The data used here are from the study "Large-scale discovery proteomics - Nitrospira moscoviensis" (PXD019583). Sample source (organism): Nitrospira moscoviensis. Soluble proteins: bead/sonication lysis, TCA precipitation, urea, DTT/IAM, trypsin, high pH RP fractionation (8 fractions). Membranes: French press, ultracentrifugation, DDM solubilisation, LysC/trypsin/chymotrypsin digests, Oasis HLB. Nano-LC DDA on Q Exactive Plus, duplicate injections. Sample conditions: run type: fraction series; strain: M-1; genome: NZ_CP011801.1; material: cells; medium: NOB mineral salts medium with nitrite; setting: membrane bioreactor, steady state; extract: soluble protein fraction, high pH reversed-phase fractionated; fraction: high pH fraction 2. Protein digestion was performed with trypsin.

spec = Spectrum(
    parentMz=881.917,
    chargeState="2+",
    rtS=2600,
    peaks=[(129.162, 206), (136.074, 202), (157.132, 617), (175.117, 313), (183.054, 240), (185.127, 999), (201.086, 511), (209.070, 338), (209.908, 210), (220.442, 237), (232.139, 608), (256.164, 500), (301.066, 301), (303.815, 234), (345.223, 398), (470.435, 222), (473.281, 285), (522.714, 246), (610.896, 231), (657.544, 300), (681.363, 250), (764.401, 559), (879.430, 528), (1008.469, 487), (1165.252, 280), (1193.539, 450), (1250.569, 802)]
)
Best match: ALAEQGNAEDQYQLGR, very strong
Mods: none | Calculated mass: 1761.8282 Da | Matched intensity: 69% | Bond coverage: 11 of 15 | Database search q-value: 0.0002 | Protein match: Beta-lactamase (NITMOv2_1479, A0A0K2GAC8) | Position in protein: 43-58 | Precursor neutral mass: 1761.819 Da
Peaks accounted for:
  136.074 Y immonium
  157.132 a2
  175.117 y1
  185.127 b2
  201.086 internal AE
  232.139 y2
  256.164 b3
  345.223 y3
  473.281 y4
  764.401 y6
  879.430 y7
  1008.469 y8
  1193.539 y10
  1250.569 y11